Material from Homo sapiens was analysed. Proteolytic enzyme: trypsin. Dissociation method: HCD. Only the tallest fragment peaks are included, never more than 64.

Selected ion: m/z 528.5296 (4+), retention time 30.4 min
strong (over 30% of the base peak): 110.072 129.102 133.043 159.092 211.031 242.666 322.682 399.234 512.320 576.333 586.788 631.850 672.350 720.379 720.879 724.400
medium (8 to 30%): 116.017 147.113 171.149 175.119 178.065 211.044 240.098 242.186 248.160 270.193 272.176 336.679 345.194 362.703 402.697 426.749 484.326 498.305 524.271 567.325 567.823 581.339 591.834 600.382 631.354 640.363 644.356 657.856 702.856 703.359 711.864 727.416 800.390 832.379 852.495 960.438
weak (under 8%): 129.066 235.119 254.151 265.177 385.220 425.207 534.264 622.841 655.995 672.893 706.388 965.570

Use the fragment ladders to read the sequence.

Precursor record: m/z 528.5296 | charge 4+ | neutral mass 2110.089 Da.

For the y series, read from the C-terminus and start from water plus a proton (19.018):
y1 147.113: +128.095 = K
y2 248.160: +101.047 = T
y3 385.220: +137.060 = H
y4 498.305: +113.085 = L/I
y6 724.400: +226.095 = a gap consistent with E + P
y7 852.495: +128.095 = K
y8 965.570: +113.075 = L/I
Step from the last y ion to MH+: 1145.53 = residues left unassigned

b-ion series, N-terminus onward, starting at 1.007 (a proton):
b2 270.193: +269.186 = a gap consistent with L/I + R
b3 399.234: +129.041 = E
b4 512.320: +113.086 = L/I
b5 672.350: +160.030 = C(+57.02)
b6 832.379: +160.029 = C(+57.02)
b7 960.438: +128.059 = Q

Between the cleavages of b 960.438 and y 965.570, by the precursor mass: 186.10 = W

Result: <gap 269.186>ELC(+57.02)C(+57.02)QWLK<gap 226.095>LHTK, incomplete where a mass is shown. I and L are not distinguished.

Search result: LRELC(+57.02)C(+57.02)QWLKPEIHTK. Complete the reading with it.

269.186 = LR (calculated 269.185)
226.095 = PE (calculated 226.095)
The whole peptide comes to 2110.082 Da, against 2110.089 measured.

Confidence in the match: confident, 99%
Labelled peaks: 129.102 -> y1-H2O; 512.320 -> b4; 724.400 -> y6; 576.333 -> y9++; 133.043 -> immonium C(cam); 672.350 -> b5; 631.850 -> y10-NH3++; 720.879 -> y11++ M+1; 159.092 -> immonium W; 720.379 -> y11++; 110.072 -> immonium H; 399.234 -> b3; 640.363 -> y10++; 852.495 -> y7; 631.354 -> y10-H2O++; 426.749 -> y7++; 362.703 -> y6++; 484.326 -> a4; 960.438 -> b7; 800.390 -> y12++; 336.679 -> b5++; 248.160 -> y2; 498.305 -> y4; 524.271 -> prec-NH3++++; 567.823 -> y9-NH3++; 644.356 -> a5; 567.325 -> y9-H2O++; 711.864 -> y11-NH3++; 242.186 -> int. LK; 270.193 -> b2; 832.379 -> b6; 147.113 -> y1; 965.570 -> y8; 385.220 -> y3; 706.388 -> y6-H2O